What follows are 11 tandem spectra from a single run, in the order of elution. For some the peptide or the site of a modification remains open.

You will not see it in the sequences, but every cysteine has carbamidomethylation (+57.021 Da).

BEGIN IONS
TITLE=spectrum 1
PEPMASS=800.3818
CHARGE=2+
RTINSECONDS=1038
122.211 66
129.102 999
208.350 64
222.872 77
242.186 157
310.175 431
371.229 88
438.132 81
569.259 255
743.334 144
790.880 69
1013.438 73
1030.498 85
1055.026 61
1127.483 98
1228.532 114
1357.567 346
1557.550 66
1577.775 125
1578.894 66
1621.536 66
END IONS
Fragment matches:
* 129.10 = y1-H2O
* 242.19 = b2
* 310.18 = y2
* 371.23 = b3
* 569.26 = y5
* 743.33 = y13^2+
* 790.88 = prec-H2O^2+
* 1013.44 = y9
* 1030.50 = b9
* 1127.48 = y10
* 1228.53 = y11
* 1357.57 = y12
ID: IKETNSELDSGDYK via the M+1 peak, probability 99%
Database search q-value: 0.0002
Observed mass: 1598.749 Da (M+1 peak)

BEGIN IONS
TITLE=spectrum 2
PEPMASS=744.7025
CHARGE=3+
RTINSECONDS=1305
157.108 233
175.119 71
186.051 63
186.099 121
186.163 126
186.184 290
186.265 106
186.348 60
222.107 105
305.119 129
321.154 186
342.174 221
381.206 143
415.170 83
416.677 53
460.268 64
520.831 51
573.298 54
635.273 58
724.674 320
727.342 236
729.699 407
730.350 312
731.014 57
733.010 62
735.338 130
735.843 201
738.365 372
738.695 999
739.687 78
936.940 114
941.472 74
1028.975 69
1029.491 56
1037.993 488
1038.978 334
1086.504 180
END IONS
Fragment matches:
* 157.11 = y1-H2O
* 175.12 = y1
* 342.17 = y3-NH3
* 381.21 = b6^2+
* 573.30 = b10^2+
* 727.34 = y14-NH3^2+
* 735.34 = y7
* 735.84 = y14^2+
* 738.37 = prec-H2O^3+
* 738.70 = prec-NH3^3+
* 936.94 = b17^2+
* 941.47 = b8-H2O
* 1028.98 = b19^2+
* 1029.49 = y19-NH3^2+
* 1037.99 = y19^2+
* 1086.50 = y10
ID: RPYSTRPTVSSYTMSGTPSR via the M+1 peak, probability 85%
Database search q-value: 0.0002
Observed mass: 2231.086 Da (M+1 peak)

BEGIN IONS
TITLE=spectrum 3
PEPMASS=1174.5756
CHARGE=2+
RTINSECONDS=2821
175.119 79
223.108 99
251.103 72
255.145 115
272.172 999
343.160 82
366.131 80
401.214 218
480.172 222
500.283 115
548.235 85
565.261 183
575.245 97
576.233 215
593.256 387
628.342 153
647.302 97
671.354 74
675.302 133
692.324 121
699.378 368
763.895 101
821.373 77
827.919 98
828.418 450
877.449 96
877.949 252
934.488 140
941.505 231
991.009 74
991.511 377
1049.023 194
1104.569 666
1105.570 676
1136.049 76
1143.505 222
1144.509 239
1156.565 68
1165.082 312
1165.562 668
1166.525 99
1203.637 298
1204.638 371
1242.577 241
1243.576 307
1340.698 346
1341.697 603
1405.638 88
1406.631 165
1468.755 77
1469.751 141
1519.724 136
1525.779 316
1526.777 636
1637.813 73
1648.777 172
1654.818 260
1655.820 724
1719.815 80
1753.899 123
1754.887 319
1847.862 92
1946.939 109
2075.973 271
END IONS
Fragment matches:
* 175.12 = y1
* 223.11 = a2
* 251.10 = b2
* 255.15 = y2-NH3
* 272.17 = y2
* 343.16 = int. DNL
* 366.13 = b3
* 401.21 = y3
* 480.17 = b4
* 500.28 = y4
* 565.26 = a5
* 575.25 = b5-H2O
* 576.23 = b5-NH3
* 593.26 = b5
* 628.34 = y5
* 675.30 = b6-NH3
* 692.32 = b6
* 699.38 = y6
* 821.37 = b7
* 827.92 = y14^2+
* 828.42 = y7
* 877.45 = y15^2+
* 877.95 = y15^2+ 13C
* 941.51 = y8
* 991.01 = y17^2+
* 991.51 = y17^2+ 13C
* 1104.57 = y9
* 1105.57 = y9 13C
* 1143.51 = b10
* 1144.51 = b10 13C
* 1203.64 = y10
* 1204.64 = y10 13C
* 1242.58 = b11
* 1243.58 = b11 13C
* 1340.70 = y11
* 1341.70 = y11 13C
* 1405.64 = b12
* 1406.63 = b12 13C
* 1468.76 = y12
* 1469.75 = y12 13C
* 1525.78 = y13
* 1526.78 = y13 13C
* 1654.82 = y14
* 1655.82 = y14 13C
* 1753.90 = y15
ID: SYDNLVEGQHVYLEAQVEPR via the M+2 peak, probability 99%
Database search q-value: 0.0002
Observed mass: 2347.137 Da (M+2 peak)

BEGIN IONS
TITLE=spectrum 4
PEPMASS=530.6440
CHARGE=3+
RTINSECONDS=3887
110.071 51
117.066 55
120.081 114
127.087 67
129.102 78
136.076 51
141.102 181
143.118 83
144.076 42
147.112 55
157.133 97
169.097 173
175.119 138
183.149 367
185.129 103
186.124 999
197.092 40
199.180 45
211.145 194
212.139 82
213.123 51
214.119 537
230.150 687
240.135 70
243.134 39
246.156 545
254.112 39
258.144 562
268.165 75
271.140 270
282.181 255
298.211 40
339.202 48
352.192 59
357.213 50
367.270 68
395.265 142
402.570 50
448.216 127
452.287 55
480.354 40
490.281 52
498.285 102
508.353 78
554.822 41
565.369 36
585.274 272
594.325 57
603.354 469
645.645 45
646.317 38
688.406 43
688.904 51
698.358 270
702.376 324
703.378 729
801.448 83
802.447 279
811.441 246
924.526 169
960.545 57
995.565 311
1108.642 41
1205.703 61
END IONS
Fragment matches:
* 110.07 = imm(H)
* 157.13 = int. IA-CO
* 175.12 = y1
* 183.15 = int. LP-CO
* 185.13 = int. IA
* 186.12 = a2
* 197.09 = b2-NH3
* 211.15 = int. LP
* 214.12 = b2
* 246.16 = y2
* 254.11 = b3-NH3
* 268.17 = int. GLP
* 271.14 = b3
* 282.18 = int. PIA
* 298.21 = int. IAL
* 395.27 = int. LPIA
* 448.22 = y4
* 498.29 = y9^2+
* 508.35 = int. PIALL
* 554.82 = y10^2+
* 585.27 = y5
* 603.35 = y11^2+
* 688.41 = y13^2+
* 688.90 = y13^2+ 13C
* 698.36 = y6
* 811.44 = y7
* 924.53 = y8
* 995.57 = y9
* 1108.64 = y10
* 1205.70 = y11
ID: NVGLPIALLLHSDAR via the M+1 peak, probability 99%
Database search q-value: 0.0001
Observed mass: 1588.910 Da (M+1 peak)

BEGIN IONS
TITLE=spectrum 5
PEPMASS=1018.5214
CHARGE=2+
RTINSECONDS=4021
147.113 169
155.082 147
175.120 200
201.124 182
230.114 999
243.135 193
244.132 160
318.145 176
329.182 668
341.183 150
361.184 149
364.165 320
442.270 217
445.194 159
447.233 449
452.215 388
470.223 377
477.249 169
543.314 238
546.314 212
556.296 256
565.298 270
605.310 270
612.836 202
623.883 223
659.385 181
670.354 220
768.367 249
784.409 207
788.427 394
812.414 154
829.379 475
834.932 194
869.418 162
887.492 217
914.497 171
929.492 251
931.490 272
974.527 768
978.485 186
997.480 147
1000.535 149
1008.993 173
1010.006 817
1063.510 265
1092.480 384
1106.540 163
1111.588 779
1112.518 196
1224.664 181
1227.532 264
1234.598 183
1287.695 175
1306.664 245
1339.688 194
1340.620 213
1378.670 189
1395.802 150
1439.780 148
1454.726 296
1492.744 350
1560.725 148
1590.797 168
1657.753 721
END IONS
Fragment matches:
* 175.12 = y1
* 201.12 = b2
* 543.31 = b5
* 931.49 = y9
* 1306.66 = y12
* 1492.74 = y13
ID: VTDKVWFDITIGDEAIGR via the M+1 peak, probability 40%
Observed mass: 2035.028 Da (M+1 peak)

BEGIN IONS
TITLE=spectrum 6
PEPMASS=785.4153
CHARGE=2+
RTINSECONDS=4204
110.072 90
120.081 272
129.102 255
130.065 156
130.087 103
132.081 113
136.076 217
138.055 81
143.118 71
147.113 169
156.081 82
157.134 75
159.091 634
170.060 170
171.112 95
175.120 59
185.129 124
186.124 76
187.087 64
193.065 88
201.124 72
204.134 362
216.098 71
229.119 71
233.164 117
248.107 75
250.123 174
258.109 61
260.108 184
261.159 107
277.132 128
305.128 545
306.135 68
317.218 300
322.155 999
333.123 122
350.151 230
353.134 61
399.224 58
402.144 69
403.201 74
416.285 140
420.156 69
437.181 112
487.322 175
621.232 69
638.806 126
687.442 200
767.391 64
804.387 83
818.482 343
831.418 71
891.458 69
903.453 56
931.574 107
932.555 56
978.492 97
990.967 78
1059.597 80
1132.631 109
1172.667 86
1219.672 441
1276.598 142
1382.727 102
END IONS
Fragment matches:
* 129.10 = y1-H2O
* 130.09 = y1-NH3
* 136.08 = imm(Y)
* 143.12 = int. AV-CO
* 147.11 = y1
* 157.13 = int. LA-CO
* 159.09 = imm(W)
* 171.11 = int. AV
* 185.13 = int. LA
* 186.12 = y2-H2O
* 201.12 = int. SL
* 204.13 = y2
* 317.22 = y3
* 322.16 = a2
* 350.15 = b2
* 403.20 = int. MSLA
* 416.29 = y4
* 437.18 = b3
* 487.32 = y5
* 621.23 = b5-NH3
* 687.44 = y7
* 818.48 = y8
* 931.57 = y9
* 1132.63 = y11
* 1219.67 = y12
* 1382.73 = y13
ID: WYSSNIMSLAVLGK via the M+1 peak, probability 99%
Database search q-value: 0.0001
Observed mass: 1568.816 Da (M+1 peak)

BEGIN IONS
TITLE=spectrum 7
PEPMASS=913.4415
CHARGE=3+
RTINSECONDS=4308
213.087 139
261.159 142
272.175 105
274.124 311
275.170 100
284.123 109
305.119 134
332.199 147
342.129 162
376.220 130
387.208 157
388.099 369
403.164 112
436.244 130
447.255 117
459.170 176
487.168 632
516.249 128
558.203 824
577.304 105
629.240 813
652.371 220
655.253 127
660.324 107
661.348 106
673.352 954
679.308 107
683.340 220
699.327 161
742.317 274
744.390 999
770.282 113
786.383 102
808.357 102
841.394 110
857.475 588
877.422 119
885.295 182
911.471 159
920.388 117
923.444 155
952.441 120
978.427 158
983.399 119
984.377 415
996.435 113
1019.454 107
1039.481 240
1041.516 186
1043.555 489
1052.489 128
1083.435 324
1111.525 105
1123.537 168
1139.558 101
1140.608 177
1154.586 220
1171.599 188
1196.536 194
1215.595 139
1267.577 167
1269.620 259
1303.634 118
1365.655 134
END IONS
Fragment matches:
* 274.12 = b2
* 275.17 = y3
* 284.12 = int. PDA
* 376.22 = y4
* 387.21 = b3
* 403.16 = int. CIE
* 447.26 = y5
* 516.25 = b4
* 577.30 = y11-H2O^2+
* 673.35 = y7
* 679.31 = b5
* 744.39 = y8
* 808.36 = b6
* 857.48 = y9
* 978.43 = b8-H2O
* 996.44 = b8
* 1043.56 = y10
* 1111.53 = y21^2+
* 1154.59 = y11-NH3
* 1171.60 = y11
ID: ICIEYETSPDASSLQWIAPEATAGK via the M+1 peak, probability 99%
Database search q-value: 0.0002
Observed mass: 2737.303 Da (M+1 peak)

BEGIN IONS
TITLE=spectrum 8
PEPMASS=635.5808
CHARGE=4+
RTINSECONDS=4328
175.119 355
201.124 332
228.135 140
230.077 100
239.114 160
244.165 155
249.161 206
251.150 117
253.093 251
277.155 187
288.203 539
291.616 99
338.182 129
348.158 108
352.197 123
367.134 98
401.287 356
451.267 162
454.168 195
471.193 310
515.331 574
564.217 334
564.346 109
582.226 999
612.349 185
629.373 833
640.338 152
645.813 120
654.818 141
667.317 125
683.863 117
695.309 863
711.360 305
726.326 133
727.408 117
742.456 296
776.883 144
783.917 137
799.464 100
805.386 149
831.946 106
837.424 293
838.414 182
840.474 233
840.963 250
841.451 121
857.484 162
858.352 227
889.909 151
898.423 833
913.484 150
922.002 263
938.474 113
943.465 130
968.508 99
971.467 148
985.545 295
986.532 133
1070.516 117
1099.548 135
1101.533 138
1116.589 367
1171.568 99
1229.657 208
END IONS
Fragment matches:
* 175.12 = y1
* 201.12 = int. VT
* 228.14 = int. LN
* 230.08 = int. DN
* 239.11 = int. TH
* 249.16 = int. IY-CO
* 251.15 = int. HL
* 253.09 = b2
* 277.16 = int. IY
* 288.20 = y2
* 291.62 = b5^2+
* 338.18 = int. VTH
* 348.16 = b6^2+
* 352.20 = int. THL
* 367.13 = b3
* 401.29 = y3
* 451.27 = int. LVTH
* 454.17 = b4
* 515.33 = y4
* 564.22 = b5-H2O
* 582.23 = b5
* 612.35 = y5-NH3
* 629.37 = y5
* 645.81 = b11-H2O^2+
* 654.82 = b11^2+
* 667.32 = a6
* 683.86 = y12^2+
* 695.31 = b6
* 711.36 = b12^2+
* 742.46 = y6
* 776.88 = b13^2+
* 783.92 = y14^2+
* 805.39 = b14^2+
* 831.95 = y15-NH3^2+
* 840.47 = y15^2+
* 857.48 = y7
* 889.91 = b16-NH3^2+
* 898.42 = b16^2+
* 913.48 = y16-NH3^2+
* 922.00 = y16^2+
* 943.47 = a8
* 968.51 = y9-NH3
* 971.47 = b8
* 985.55 = y9
* 1070.52 = b9
* 1099.55 = y10-NH3
* 1116.59 = y10
* 1171.57 = b10
* 1229.66 = y11
ID: HDNSQIYLVTHLMGADLNNIIR via the M+2 peak, probability 99%
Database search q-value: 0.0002
Observed mass: 2538.294 Da (M+2 peak)

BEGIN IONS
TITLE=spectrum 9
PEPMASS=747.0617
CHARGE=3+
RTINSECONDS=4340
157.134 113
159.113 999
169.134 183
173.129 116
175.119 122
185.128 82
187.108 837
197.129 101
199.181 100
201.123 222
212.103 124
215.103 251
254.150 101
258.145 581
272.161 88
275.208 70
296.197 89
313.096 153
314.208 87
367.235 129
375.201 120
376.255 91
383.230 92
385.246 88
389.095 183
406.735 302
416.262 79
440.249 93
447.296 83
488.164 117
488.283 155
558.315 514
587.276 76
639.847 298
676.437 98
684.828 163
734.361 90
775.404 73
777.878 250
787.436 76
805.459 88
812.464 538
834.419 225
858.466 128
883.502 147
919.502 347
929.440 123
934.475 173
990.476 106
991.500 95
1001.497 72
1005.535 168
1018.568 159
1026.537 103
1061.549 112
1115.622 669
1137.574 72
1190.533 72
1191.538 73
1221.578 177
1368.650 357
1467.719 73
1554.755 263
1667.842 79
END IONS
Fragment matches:
* 157.13 = int. AL-CO
* 159.11 = a2
* 173.13 = int. LS-CO
* 185.13 = int. AL
* 187.11 = b2
* 201.12 = int. LS
* 254.15 = int. ALS-H2O
* 258.15 = b3
* 272.16 = int. ALS
* 275.21 = y2
* 296.20 = int. LSI-H2O
* 314.21 = int. LSI
* 376.26 = y3
* 385.25 = int. ALSI
* 440.25 = b5-H2O
* 447.30 = y4
* 684.83 = y11^2+
* 734.36 = y12^2+
* 777.88 = y13^2+
* 834.42 = y14^2+
* 934.48 = y16^2+
* 1026.54 = y18^2+
* 1061.55 = y9
* 1221.58 = y10
* 1368.65 = y11
* 1467.72 = y12
* 1554.76 = y13
* 1667.84 = y14
ID: SVALSIISVFCNEEELATKK via the M+1 peak, probability 99%
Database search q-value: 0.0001
Observed mass: 2238.163 Da (M+1 peak)

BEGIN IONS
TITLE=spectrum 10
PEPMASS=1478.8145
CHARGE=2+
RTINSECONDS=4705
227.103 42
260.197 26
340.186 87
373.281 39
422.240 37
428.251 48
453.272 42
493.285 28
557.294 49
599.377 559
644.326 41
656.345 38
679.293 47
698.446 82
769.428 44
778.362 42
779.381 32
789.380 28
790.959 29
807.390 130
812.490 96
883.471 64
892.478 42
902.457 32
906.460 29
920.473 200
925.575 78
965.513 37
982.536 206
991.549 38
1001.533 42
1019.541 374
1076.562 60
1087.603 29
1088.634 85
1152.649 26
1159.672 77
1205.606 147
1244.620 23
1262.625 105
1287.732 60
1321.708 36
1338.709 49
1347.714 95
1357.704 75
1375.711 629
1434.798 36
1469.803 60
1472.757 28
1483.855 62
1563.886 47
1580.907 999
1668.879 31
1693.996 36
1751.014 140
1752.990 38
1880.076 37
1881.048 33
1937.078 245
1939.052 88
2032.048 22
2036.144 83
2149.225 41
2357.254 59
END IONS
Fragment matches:
* 227.10 = int. PE
* 260.20 = y2
* 340.19 = int. PEI
* 373.28 = y3
* 422.24 = int. PPVQ
* 428.25 = b4
* 453.27 = int. PEII
* 557.29 = b5
* 599.38 = y5
* 644.33 = b6
* 656.35 = int. PPVQAY
* 698.45 = y6
* 789.38 = b7-H2O
* 790.96 = y14^2+
* 807.39 = b7
* 812.49 = y7
* 892.48 = a8
* 902.46 = b8-H2O
* 920.47 = b8
* 925.58 = y8
* 991.55 = a9
* 1001.53 = b9-H2O
* 1019.54 = b9
* 1076.56 = b10
* 1088.63 = y9
* 1159.67 = y10
* 1205.61 = b11
* 1244.62 = b12-H2O
* 1262.63 = b12
* 1287.73 = y11
* 1347.71 = a13
* 1375.71 = b13
* 1469.80 = prec-NH3^2+
* 1472.76 = b14
* 1483.86 = y13
* 1563.89 = y14-NH3
* 1580.91 = y14
* 1668.88 = b16
* 1694.00 = y15
* 1751.01 = y16
* 1937.08 = y18
* 2036.14 = y19
* 2149.23 = y20
* 2357.25 = b22
ID: LKADESYLVGEGLPPVQAYLNVPEIIK via the M+1 peak, probability 98%
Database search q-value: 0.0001
Observed mass: 2955.614 Da (M+1 peak)

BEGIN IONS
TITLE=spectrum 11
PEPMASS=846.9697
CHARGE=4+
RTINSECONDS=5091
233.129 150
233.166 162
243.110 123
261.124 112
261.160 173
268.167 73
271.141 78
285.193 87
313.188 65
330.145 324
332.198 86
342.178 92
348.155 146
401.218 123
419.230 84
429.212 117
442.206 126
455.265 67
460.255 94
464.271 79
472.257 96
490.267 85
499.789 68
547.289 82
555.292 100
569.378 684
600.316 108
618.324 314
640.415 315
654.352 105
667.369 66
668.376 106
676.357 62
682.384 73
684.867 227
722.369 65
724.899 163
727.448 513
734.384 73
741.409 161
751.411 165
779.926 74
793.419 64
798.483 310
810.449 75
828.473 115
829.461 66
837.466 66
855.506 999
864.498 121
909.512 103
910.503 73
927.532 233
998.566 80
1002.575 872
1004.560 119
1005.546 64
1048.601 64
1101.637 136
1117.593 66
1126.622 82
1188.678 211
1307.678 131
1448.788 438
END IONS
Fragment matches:
* 233.13 = int. PY-CO
* 233.17 = a2
* 243.11 = int. QN
* 261.12 = int. PY
* 261.16 = b2
* 271.14 = int. AAQ
* 285.19 = y5^2+
* 313.19 = int. LAQ
* 330.15 = int. PYS-H2O
* 332.20 = b3
* 342.18 = int. AAAQ
* 348.16 = int. PYS
* 442.21 = int. AQNQ
* 460.26 = b4
* 547.29 = b5
* 569.38 = y5
* 600.32 = b6-H2O
* 618.32 = b6
* 640.42 = y6
* 667.37 = y13-H2O^2+
* 724.90 = y14^2+
* 727.45 = y7
* 779.93 = y15-H2O^2+
* 798.48 = y8
* 810.45 = b8-H2O
* 855.51 = y9
* 909.51 = b9-H2O
* 910.50 = b9-NH3
* 927.53 = b9
* 998.57 = b10
* 1002.58 = y10
* 1101.64 = y11
* 1126.62 = b11
* 1188.68 = y12
* 1448.79 = y14
ID: FLAQSAPLVAQNQLIAAAQPYSVFGASAPLLAR via the M+1 peak, probability 98%
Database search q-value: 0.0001
Observed mass: 3383.850 Da (M+1 peak)

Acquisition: The sample comes from Psylliodes chrysocephalus. Recorded for this sample: material: whole body, adult females (pool of 4). Peptides were produced with trypsin as the protease. Acquisition details: instrument Q Exactive, fragmentation HCD.